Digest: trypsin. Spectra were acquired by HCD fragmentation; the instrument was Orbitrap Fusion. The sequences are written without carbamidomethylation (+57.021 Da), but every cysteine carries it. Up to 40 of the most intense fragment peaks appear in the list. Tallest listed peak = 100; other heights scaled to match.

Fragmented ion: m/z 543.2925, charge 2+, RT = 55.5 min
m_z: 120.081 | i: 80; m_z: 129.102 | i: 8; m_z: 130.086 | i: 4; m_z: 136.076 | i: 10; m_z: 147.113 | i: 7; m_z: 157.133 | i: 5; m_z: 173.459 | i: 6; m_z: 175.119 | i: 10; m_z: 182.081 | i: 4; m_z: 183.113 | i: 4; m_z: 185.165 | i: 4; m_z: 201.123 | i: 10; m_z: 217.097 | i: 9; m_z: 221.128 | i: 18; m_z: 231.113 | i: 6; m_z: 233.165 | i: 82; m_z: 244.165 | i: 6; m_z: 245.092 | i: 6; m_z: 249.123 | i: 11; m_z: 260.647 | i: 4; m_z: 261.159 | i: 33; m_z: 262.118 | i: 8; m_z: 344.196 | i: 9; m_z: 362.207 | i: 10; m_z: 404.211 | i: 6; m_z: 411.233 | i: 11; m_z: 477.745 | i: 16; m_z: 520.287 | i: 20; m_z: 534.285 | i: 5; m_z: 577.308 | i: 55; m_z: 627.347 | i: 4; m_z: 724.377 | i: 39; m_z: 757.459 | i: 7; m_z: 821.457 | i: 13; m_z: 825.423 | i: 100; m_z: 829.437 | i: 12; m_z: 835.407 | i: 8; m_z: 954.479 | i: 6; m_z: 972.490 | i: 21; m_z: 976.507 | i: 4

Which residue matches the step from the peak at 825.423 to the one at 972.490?
For a gap of 147.067, the match is phenylalanine (F), with residue mass 147.068.

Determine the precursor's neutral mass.
1084.570 Da. Working: subtract the proton mass 1.00728 from the m/z, then multiply by 2.

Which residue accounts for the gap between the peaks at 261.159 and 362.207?
The gap amounts to 101.048; the matching residue is threonine (T) at residue mass 101.048.

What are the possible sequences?
IFTFGPTFR
Certainty: almost certain
Next best: -

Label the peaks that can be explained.
120.081 → imm F
175.119 → y1
221.128 → int(FT-CO)
231.113 → int(FT-H2O)
233.165 → a2
249.123 → int(FT)
260.647 → y4++
261.159 → b2
344.196 → b3-H2O
362.207 → b3
404.211 → y7-H2O++
477.745 → y8-H2O++
520.287 → y4
534.285 → prec-H2O++
577.308 → y5
724.377 → y6
825.423 → y7
954.479 → y8-H2O
972.490 → y8

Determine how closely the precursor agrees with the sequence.
The calculated m/z comes out at 543.2926, for an error of -0.1 ppm.

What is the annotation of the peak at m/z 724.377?
The ion y6 gives the peak at m/z 724.377; it corresponds to the last 6 residues (FGPTFR), charge 1+.

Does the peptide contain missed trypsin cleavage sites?
No.